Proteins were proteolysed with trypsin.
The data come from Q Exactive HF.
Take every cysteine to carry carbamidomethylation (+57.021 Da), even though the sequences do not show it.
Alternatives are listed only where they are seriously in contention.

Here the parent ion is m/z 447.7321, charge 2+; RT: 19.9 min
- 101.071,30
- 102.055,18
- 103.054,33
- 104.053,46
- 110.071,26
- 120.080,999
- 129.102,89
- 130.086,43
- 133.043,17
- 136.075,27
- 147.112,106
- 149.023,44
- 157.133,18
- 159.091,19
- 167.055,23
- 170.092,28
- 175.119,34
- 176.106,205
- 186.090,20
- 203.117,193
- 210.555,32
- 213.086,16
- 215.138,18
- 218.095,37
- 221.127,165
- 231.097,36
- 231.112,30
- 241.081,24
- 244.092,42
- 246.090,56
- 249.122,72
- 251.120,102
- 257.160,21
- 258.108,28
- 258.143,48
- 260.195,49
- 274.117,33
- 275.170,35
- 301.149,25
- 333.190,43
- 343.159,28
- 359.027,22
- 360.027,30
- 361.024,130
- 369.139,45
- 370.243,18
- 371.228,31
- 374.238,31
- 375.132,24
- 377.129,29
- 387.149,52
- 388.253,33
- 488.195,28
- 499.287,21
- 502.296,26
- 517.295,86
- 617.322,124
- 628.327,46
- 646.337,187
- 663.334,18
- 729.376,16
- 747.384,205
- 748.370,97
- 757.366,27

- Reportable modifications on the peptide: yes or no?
  Modifications to report: none.

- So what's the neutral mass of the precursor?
  The neutral mass is 893.450 Da, from (m/z − 1.00728) × 2.

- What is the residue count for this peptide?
  Length: 7 residues.

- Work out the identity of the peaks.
  y1 +K 147.112
y2 +L 260.195
y3 +Q 388.253
y4 +E 517.295
y5 +E 646.337
b2 +TF 249.122
y1-H2O 129.102
y1-NH3 130.086
y3-H2O 370.243
y3-NH3 371.228
y4-H2O 499.287
y5-H2O 628.327
b2-H2O 231.112
a2 221.127
int(EQ) 258.108
int(EEQ-H2O) 369.139
int(EEQ) 387.149
Q immonium 101.071
E immonium 102.055
F immonium 120.080

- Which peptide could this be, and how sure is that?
  TFEEQLK, fairly confident, 95%

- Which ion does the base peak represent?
  m/z 120.080: F immonium, the immonium ion of phenylalanine.

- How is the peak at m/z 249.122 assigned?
  The identity of the m/z 249.122 peak is b2: the first 2 residues (TF), charge 1+.